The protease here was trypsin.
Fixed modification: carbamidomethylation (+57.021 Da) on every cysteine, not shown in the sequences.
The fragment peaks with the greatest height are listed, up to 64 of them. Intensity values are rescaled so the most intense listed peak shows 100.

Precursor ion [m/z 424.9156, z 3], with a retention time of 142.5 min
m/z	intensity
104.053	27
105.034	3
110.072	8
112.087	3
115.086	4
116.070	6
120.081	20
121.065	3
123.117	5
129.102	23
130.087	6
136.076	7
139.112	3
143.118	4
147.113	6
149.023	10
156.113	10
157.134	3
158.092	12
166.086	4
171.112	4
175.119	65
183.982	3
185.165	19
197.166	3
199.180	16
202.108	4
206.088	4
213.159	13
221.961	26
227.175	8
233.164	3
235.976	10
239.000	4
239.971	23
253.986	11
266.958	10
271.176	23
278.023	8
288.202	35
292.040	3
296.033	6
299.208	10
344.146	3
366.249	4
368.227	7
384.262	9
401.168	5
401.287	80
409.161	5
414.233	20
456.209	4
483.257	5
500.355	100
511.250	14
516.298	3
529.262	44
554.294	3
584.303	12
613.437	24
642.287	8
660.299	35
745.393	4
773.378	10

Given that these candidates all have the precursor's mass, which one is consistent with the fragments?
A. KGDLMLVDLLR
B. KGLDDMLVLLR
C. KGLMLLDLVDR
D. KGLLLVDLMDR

B
Counting the matched b and y ions gives 4 for A, 10 for B, 2 for C and 2 for D.

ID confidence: 0.99
Fragment ions: immonium M 104.053, immonium R-NH3 112.087, internal GL-CO 143.118, y1-NH3 158.092, internal GL 171.112, y1 175.119, internal LV-CO 185.165, internal LL-CO 199.180, internal LV 213.159, internal LL 227.175, y2-NH3 271.176, y2 288.202, b3 299.208, internal LDD 344.146, y3-NH3 384.262, internal GLDD 401.168, y3 401.287, b4 414.233, y4 500.355, b5-H2O 511.250, b5 529.262, y5 613.437, b6-H2O 642.287, b6 660.299, a7 745.393, b7 773.378